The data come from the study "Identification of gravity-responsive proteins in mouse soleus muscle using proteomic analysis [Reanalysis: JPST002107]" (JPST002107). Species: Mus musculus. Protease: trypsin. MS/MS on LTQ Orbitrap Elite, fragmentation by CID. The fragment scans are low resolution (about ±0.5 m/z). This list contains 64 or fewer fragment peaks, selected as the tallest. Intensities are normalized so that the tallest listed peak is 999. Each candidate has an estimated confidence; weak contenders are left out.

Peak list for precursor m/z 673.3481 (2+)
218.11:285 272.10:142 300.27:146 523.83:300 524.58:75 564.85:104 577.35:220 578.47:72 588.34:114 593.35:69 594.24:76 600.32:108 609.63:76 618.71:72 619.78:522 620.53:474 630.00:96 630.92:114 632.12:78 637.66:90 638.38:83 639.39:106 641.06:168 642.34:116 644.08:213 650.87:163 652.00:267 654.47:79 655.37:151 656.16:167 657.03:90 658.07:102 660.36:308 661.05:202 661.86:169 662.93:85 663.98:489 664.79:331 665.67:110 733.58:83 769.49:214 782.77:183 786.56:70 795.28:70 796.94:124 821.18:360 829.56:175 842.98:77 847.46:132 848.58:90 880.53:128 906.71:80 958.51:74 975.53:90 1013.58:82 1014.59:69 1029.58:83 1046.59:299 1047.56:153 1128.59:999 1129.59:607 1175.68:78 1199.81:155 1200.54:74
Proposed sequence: (+57.02)-IEAQNRPFDAK
Probability: 75%
Competing matches: none found
Peak labels: 1128.59 (b9), 1129.59 (b9+i), 663.98 (parent-H2O^2), 523.83 (y9^2), 1046.59 (y9), 218.11 (y2), 577.35 (y5), 769.49 (b6), 1047.56 (y9+i), 300.27 (b2), 847.46 (y7), 588.34 (y10^2), 600.32 (b10^2), 564.85 (b9^2), 975.53 (y8), 848.58 (y7+i), 733.58 (y6), 1029.58 (y9-NH3), 1013.58 (b8), 1175.68 (y10), 958.51 (y8-NH3), 578.47 (y5+i)